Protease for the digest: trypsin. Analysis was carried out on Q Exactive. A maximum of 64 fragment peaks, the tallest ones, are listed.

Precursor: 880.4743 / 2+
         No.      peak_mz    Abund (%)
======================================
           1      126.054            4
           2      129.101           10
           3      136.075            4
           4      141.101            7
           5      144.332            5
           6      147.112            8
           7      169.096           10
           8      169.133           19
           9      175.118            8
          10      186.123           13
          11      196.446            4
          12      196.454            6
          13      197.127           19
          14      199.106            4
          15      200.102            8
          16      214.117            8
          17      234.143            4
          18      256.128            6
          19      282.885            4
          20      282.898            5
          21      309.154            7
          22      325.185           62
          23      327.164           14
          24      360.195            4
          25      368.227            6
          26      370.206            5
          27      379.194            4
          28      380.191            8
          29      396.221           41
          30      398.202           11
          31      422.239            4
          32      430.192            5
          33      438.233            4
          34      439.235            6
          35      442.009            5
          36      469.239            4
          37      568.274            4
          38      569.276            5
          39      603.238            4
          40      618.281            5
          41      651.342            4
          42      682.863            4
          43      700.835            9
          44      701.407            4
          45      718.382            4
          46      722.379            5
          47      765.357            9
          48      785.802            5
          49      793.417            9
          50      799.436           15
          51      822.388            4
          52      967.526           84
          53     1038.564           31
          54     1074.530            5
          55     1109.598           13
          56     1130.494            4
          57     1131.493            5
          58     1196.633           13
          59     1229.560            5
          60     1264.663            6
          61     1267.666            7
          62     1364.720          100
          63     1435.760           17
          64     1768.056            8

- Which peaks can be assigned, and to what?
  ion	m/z
internal AP-CO	141.101
internal AP	169.096
a2	169.133
y1	175.118
b2	197.127
internal PT	199.106
internal QA	200.102
internal PAS	256.128
b3	325.185
internal APAS	327.164
y3	360.195
a4	368.227
b4-NH3	379.194
b4	396.221
internal PASAA	398.202
internal PAPTA	438.233
b7	651.342
y15++	682.863
y16++	718.382
b8	722.379
b9	793.417
y8	799.436
y10	967.526
y11	1038.564
y12	1109.598
y13	1196.633
y14	1267.666
y15	1364.720
y16	1435.760

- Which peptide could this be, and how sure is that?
  1. PVQAPASAAPAPTAAVGQR: very high, 99%

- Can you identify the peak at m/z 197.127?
  What appears at m/z 197.127 is b2, namely the first 2 residues (PV), charge 1+.

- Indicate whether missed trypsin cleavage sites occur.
  No.